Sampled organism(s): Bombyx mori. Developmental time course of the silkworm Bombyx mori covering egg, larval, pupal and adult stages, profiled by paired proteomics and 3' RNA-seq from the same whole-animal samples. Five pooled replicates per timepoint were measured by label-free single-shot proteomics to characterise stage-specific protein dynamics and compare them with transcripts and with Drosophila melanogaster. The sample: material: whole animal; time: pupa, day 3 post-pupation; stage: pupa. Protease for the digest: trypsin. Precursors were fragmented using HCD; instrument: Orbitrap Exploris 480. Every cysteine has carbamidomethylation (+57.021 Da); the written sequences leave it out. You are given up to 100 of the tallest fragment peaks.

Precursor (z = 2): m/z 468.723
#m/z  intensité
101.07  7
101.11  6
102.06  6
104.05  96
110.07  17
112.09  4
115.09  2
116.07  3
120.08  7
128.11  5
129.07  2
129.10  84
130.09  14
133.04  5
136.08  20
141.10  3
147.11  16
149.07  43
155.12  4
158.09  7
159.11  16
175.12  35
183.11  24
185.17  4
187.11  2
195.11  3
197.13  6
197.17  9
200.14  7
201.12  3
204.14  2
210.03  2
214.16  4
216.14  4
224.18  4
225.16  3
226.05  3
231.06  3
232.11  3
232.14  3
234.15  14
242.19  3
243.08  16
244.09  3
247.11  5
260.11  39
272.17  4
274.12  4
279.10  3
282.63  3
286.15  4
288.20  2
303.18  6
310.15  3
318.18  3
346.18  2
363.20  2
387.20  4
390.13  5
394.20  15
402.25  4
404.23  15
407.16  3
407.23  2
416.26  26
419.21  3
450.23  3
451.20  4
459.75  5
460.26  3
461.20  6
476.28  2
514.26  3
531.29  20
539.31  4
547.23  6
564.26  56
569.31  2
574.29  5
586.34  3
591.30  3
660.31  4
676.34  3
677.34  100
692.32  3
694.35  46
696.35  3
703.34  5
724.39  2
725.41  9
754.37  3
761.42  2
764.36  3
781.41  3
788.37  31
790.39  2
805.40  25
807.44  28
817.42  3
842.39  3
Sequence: MQICTQR
Conf.: 0.99
Could also be: -
Mods: only the fixed ones | Monoisotopic mass: 935.4317 Da | Bonds covered: 6 of 6 | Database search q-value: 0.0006 | Order taken from the database: none
Peak annotations: 101.07 = imm(Q) | 104.05 = imm(M) | 112.09 = imm(R-NH3) | 133.04 = imm(C(cam)) | 158.09 = y1-NH3 | 175.12 = y1 | 232.11 = a2 | 243.08 = b2-NH3 | 260.11 = b2 | 274.12 = int(IC) | 282.63 = y4++ | 286.15 = y2-NH3 | 303.18 = y2 | 387.20 = y3-NH3 | 394.20 = y6-H2O++ | 404.23 = y3 | 547.23 = y4-NH3 | 564.26 = y4 | 660.31 = y5-NH3 | 677.34 = y5 | 788.37 = y6-NH3 | 805.40 = y6